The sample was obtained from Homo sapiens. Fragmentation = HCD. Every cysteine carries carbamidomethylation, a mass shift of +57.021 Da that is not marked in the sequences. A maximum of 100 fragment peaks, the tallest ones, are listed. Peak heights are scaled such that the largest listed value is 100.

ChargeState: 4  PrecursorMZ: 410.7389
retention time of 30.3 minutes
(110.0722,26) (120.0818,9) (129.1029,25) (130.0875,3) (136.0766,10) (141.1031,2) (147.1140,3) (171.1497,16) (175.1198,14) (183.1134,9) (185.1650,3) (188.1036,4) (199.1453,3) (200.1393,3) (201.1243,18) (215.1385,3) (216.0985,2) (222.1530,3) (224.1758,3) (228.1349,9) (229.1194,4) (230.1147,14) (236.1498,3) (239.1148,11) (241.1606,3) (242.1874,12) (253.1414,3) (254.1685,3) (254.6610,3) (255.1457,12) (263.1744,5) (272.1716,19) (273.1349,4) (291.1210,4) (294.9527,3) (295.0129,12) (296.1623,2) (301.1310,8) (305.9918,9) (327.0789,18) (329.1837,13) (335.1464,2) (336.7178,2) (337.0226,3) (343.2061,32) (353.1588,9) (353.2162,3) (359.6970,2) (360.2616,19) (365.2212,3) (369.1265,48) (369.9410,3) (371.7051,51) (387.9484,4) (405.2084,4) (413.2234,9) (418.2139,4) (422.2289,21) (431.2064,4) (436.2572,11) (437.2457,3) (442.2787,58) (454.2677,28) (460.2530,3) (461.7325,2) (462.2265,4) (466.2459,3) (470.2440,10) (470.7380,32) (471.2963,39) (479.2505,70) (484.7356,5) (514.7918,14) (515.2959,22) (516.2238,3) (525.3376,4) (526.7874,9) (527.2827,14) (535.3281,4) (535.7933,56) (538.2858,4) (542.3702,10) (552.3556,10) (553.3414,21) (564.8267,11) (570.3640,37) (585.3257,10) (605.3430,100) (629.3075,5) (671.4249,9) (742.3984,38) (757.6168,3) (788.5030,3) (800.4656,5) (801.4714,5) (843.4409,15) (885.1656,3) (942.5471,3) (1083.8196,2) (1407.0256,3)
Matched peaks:
175.1198: y1 +R
272.1716: y2 +P
343.2061: y3 +A
442.2787: y4 +V
605.3430: y5 +Y
742.3984: y6 +H
371.7051: y6(2+)
422.2289: y7(2+) +T
479.2505: y8(2+) +N
535.7933: y9(2+) +L
585.3257: y10(2+) +V
242.1874: b2 +KL
471.2963: b4 +TQ
236.1498: b4(2+)
570.3640: b5 +V
255.1457: y2-NH3
413.2234: y7-H2O(2+)
470.2440: y8-H2O(2+)
470.7380: y8-NH3(2+)
526.7874: y9-H2O(2+)
527.2827: y9-NH3(2+)
224.1758: b2-H2O
454.2677: b4-NH3
552.3556: b5-H2O
553.3414: b5-NH3
542.3702: a5
188.1036: internal NT-CO
200.1393: internal QV-CO
215.1385: internal LT
216.0985: internal NT
228.1349: internal QV
230.1147: internal TQ
239.1148: internal TH
273.1349: internal HY-CO
301.1310: internal HY
329.1837: internal TQV
335.1464: internal NTH-H2O
353.1588: internal NTH
466.2459: internal LNTH
516.2238: internal NTHY
110.0722: imm(H)
136.0766: imm(Y)
Candidate: KLTQVLNTHYVAPR
Assignment confidence: 0.99
PTMs: none
Elemental formula: C74H122N22O20
Backbone bonds with an ion: 11 of 13
Observed mass: 1638.926 Da
Residues whose order the peaks leave open: K1-L2, T3-Q4